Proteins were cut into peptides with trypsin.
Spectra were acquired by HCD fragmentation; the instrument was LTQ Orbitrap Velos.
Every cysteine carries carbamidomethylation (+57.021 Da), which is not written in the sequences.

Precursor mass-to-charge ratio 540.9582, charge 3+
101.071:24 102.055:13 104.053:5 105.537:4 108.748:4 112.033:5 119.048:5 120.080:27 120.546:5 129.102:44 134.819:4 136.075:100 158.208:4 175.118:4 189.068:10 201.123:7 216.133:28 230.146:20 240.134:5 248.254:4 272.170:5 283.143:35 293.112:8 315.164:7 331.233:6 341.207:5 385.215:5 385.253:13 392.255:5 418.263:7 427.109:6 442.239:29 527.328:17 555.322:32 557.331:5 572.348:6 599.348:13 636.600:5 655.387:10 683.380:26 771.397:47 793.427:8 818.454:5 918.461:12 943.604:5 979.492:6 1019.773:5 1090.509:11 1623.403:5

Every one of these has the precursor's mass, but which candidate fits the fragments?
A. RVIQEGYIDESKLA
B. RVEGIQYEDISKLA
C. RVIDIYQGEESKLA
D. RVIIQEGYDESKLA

The answer is RVEGIQYEDISKLA, option B.

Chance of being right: 0.99
Fragment ions:
  101.071 immonium Q
  102.055 immonium E
  120.080 b2-NH3++
  136.075 immonium Y
  201.123 y4-NH3++
  331.233 y3
  385.215 b3
  418.263 y4
  442.239 b4
  527.328 a5
  555.322 b5
  655.387 a6
  683.380 b6
  1090.509 b9